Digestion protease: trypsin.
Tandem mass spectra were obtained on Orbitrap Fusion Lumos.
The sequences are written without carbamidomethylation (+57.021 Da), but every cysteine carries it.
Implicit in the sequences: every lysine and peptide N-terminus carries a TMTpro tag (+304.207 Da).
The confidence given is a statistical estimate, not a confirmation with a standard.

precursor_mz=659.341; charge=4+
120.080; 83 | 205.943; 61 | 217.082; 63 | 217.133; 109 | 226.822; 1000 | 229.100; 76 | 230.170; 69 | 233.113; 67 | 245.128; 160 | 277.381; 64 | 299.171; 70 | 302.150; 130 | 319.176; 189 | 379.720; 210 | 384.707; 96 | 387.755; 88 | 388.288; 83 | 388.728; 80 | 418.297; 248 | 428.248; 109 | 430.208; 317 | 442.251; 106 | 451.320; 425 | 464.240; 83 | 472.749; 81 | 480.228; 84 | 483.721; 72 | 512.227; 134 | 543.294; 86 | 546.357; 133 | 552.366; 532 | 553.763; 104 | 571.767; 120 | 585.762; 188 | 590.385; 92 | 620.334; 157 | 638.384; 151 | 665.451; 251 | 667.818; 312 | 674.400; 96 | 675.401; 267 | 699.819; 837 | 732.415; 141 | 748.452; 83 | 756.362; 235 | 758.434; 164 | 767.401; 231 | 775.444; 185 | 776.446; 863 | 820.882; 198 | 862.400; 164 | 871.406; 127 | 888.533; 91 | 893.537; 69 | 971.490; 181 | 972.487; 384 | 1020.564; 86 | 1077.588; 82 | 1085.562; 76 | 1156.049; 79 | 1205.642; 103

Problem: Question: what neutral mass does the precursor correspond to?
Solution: The m/z less the proton mass (1.00728), all multiplied by 4, is 2633.335 Da.

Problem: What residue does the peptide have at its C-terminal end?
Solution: Lysine (K)

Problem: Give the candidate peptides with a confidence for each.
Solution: FM(ox)DDHGFLDIETPMLTK
Match probability: 99%

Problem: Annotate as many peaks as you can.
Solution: 699.819: b9(2+); 552.366: y2; 451.320: y1; 665.451: y3; 756.362: b10(2+); 820.882: b11(2+); 585.762: b7(2+); 862.400: b12-H2O(2+); 512.227: b6(2+); 871.406: b12(2+); 120.080: imm(F); 483.721: b5(2+); 893.537: y5